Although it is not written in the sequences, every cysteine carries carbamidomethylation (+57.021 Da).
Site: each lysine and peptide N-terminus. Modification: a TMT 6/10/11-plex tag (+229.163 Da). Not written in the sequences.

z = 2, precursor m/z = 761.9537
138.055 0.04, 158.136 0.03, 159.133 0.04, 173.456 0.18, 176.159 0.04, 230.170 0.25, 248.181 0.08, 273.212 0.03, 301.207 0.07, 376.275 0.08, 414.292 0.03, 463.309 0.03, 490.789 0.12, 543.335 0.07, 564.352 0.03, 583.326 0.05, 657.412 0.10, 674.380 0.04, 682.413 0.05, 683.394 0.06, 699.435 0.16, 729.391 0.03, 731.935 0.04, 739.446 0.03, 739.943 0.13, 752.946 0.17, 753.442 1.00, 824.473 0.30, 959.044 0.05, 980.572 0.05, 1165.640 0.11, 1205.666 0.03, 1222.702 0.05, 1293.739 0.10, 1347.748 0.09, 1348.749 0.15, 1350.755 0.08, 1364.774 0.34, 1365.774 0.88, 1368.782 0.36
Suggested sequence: ALERPYTSK (99%)
PTMs: only the fixed ones
Molecular formula: C63[13C]8H117N15[15N]2O19
Calculated monoisotopic mass: 1521.8921 Da
Explained intensity: 45%
Bond coverage: 7 of 8
From protein: N-acetylneuraminate-9-phosphate synthase (NANS, Q9NR45)
Position in protein: 66-74
Taxon: Homo sapiens
Precursor neutral mass: 1521.893 Da
Order not fixed by the main ion series: P5-Y6
Peak identities: cleaved tag at 230.170, a1+ at 273.212, b1+ at 301.207, y1+ at 376.275, b2+ at 414.292, y2+ at 463.309, y6++ at 490.789, b3+ at 543.335, y3+ at 564.352, b4-NH3+ at 682.413, b4+ at 699.435, precursor-H2O++ at 752.946, precursor-NH3++ at 753.442, y5+ at 824.473, y6+ at 980.572, y8-NH3+ at 1205.666, y8+ at 1222.702

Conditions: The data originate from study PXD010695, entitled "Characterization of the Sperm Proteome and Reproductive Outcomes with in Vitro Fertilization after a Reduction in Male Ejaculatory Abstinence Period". Sample source (organism): Homo sapiens. Proteins were proteolysed with trypsin. Measured on Orbitrap Fusion (HCD).